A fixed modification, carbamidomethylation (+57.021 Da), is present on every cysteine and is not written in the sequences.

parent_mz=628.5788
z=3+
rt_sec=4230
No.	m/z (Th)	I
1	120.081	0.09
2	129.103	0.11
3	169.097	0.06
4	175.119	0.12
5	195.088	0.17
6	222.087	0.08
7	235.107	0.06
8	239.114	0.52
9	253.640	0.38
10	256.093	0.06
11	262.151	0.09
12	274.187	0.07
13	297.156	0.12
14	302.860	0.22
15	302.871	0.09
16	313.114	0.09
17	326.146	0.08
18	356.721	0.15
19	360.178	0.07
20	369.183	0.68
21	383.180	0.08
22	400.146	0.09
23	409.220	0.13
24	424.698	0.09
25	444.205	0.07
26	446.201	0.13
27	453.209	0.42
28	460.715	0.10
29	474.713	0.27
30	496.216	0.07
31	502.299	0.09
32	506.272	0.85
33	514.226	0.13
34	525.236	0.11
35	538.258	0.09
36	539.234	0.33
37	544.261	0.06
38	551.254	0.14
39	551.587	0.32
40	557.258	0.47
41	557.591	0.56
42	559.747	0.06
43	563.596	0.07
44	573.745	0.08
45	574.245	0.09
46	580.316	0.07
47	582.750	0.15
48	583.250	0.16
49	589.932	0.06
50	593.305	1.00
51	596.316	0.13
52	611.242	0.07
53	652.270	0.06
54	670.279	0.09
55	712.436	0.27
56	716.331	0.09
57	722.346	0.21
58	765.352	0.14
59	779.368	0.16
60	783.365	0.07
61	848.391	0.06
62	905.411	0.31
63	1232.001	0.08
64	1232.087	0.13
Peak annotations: 175.119 y1; 262.151 y2; 409.220 y3; 506.272 y4; 253.640 y4^2; 593.305 y5; 297.156 y5^2; 722.346 y6; 779.368 y7; 239.114 b2; 326.146 b3; 514.226 b5; 848.391 y8-H3PO4; 424.698 y8-H3PO4^2; 905.411 y9-H3PO4; 453.209 y9-H3PO4^2; 496.216 b5-H2O; 583.250 b6-H3PO4; 670.279 b7-H3PO4; 783.365 b8-H3PO4; 235.107 internal FS; 120.081 imm F
Candidate peptides:
1. THSTSS(+79.97)SLGS(+79.97)GESPFSR [55%]
2. THSTSSS(+79.97)LGS(+79.97)GESPFSR [35%]
Measured neutral mass: 1882.715 Da

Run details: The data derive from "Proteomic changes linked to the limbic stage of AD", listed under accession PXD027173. Organism(s): Homo sapiens. The sample: material: brain tissue, entorhinal cortex; clinical group: Alzheimer's disease (Braak stage III-IV); extract: Fe(III)-IMAC phosphopeptide enrichment. Digestion was done with trypsin. Acquired on Q Exactive HF with HCD.